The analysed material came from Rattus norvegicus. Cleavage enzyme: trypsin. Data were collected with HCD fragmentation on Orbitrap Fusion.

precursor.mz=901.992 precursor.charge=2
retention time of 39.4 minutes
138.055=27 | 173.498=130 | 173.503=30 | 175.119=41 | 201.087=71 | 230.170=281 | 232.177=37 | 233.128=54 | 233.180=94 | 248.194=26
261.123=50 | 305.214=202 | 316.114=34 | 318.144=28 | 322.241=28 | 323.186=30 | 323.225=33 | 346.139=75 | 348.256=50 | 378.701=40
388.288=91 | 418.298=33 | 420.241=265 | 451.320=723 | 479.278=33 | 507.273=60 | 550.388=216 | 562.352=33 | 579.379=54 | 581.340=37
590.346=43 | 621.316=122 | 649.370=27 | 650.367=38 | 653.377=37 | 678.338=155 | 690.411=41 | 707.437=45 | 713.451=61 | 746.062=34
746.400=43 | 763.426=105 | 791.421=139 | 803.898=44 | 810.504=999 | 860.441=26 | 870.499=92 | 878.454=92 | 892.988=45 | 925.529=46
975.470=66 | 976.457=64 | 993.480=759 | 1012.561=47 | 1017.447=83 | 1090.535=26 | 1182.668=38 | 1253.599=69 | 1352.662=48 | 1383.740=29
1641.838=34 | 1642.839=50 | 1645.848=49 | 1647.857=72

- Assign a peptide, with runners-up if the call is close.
  [+304.2071]-DRGGTSDPYVK[+304.2071]
Confidence: probable

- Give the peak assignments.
  233.13: int PY-CO | 261.12: int PY | 305.21: intact tag | 420.24: b1 | 451.32: y1 | 550.39: y2 | 713.45: y3 | 791.42: b5 | 810.50: y4 | 860.44: b6-H2O | 878.45: b6 | 892.99: parent-H2O 2+ | 925.53: y5 | 975.47: b7-H2O | 976.46: b7-NH3 | 993.48: b7 | 1012.56: y6 | 1090.54: b8 | 1253.60: b9 | 1352.66: b10 | 1383.74: y10

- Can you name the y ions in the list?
  y1, y2, y3, y4, y5, y6 and y10.

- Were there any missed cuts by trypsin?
  Yes, 1; the enzyme did not cut after R2.

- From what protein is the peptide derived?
  Multiple C2 and transmembrane domain-containing protein 1 (Mctp1, D4ABL6), residues 270 to 280.

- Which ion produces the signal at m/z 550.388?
  m/z 550.388 is identified as y2, representing the last 2 residues (VK), charge 1+.